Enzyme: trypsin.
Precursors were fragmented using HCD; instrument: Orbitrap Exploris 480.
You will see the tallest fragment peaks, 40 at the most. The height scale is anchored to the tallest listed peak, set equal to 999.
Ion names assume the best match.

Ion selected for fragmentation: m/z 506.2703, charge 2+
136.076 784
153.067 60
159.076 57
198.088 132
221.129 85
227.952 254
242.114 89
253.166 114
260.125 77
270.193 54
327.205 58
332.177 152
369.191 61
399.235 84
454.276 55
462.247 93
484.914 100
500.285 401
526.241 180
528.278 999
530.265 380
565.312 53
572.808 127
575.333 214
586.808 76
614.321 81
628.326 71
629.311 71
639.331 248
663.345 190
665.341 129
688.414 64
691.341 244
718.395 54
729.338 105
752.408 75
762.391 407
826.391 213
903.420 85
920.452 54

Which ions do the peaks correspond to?
526.241 -> y4, 639.331 -> y5 +L, 752.408 -> y6 +I, 159.076 -> b2 +TG, 260.125 -> b3 +T, 462.247 -> y4-CH4SO, 575.333 -> y5-CH4SO, 688.414 -> y6-CH4SO, 242.114 -> b3-H2O, 762.391 -> b7-H2O

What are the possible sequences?
TGTILFM[Oxidation]GR
Estimated confidence: 99%

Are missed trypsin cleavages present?
The peptide contains none.